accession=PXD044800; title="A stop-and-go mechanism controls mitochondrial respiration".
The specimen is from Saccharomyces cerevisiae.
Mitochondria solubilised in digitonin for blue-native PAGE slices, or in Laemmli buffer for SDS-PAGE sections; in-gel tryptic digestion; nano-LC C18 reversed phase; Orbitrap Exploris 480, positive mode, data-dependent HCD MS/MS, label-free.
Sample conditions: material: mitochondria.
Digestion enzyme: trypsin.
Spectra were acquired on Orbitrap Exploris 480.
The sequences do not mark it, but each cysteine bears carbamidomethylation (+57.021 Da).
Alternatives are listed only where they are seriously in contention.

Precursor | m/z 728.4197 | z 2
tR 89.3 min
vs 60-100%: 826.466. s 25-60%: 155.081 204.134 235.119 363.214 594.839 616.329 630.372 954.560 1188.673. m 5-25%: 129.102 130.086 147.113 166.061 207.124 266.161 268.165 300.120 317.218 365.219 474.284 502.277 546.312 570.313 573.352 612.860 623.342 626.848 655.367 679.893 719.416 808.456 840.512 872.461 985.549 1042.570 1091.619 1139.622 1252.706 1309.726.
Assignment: PGLPHKPLPSDLGK 0.99
PTMs: none
Matched intensity: 94%
Protein match: Succinate dehydrogenase [ubiquinone] flavoprotein subunit, mitochondrial (SDH1, Q00711)
Position in protein: 470-483
Observed mass: 1454.825 Da
Peptide ends: one end was not made by the enzyme
Order not fixed by the main ion series: P7-L8, P9-D11
What each peak is: y1-H2O at 129.102 | y1-NH3 at 130.086 | y1 at 147.113 | b2 at 155.081 | y2 at 204.134 | internal PH-CO at 207.124 | internal PH at 235.119 | internal HK at 266.161 | b3 at 268.165 | internal PSD at 300.120 | y3 at 317.218 | internal PHK at 363.214 | b4 at 365.219 | a5 at 474.284 | b5 at 502.277 | y10 2+ at 546.312 | b11 2+ at 570.313 | internal PHKPL at 573.352 | y11 2+ at 594.839 | y6 at 616.329 | internal PLPSDL at 623.342 | b6 at 630.372 | b13 2+ at 655.367 | y13 2+ at 679.893 | parent-H2O 2+ at 719.416 | y8-H2O at 808.456 | y8 at 826.466 | b8 at 840.512 | y9 at 954.560 | y10 at 1091.619 | b11 at 1139.622 | y11 at 1188.673 | b12 at 1252.706 | b13 at 1309.726